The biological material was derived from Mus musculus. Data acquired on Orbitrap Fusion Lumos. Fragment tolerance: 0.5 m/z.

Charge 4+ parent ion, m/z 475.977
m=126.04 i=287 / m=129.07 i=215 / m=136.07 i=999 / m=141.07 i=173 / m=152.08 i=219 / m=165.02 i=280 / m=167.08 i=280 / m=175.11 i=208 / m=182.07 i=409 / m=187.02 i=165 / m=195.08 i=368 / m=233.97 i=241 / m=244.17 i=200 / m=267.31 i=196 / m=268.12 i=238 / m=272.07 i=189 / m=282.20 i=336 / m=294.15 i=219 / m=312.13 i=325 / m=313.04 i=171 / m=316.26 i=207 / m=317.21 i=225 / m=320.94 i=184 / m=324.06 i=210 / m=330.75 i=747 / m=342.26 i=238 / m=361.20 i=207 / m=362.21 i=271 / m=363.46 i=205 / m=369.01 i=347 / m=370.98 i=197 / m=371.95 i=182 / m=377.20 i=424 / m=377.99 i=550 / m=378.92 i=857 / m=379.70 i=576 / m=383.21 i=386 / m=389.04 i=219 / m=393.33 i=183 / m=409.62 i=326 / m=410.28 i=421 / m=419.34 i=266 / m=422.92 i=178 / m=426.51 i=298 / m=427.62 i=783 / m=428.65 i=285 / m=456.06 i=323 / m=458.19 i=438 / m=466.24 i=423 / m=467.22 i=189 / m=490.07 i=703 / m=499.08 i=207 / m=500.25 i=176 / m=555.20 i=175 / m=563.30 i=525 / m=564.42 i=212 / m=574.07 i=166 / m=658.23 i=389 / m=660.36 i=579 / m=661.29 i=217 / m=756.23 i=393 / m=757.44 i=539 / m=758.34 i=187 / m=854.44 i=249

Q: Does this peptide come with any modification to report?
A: Yes, the peptide carries phosphorylation on S2 and phosphorylation on S4.

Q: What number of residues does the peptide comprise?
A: 17 amino acid residues.

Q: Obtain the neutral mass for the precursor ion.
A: Multiplying (m/z − 1.00728) by 4 gives a neutral mass of 1899.879 Da.

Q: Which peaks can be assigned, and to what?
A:
427.62 → y8^2 or b7^2
330.75 → y6^2
490.07 → b4-H3PO4
660.36 → y6
757.44 → y7
563.30 → y5
466.24 → y4
756.23 → b6
658.23 → b6-H3PO4
282.20 → y5^2
854.44 → y8
294.15 → b5-H3PO4^2
661.29 → y6 M+1
129.07 → a1
564.42 → y5 M+1
324.06 → b2
175.11 → y1
272.07 → y2
758.34 → y7 M+1

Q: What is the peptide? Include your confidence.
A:
* RS[Phospho]PS[Phospho]PAPPPPPPPPPPR, 0.99

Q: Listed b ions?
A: b2 and b6.

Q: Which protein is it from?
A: Serine/arginine repetitive matrix protein 1 (Srrm1, Q52KI8), residues 571 to 587.

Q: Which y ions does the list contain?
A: y1, y2, y4, y5, y6, y7 and y8.

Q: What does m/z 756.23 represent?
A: For m/z 756.23, the assignment is b6: the first 6 residues (RSPSPA), charge 1+.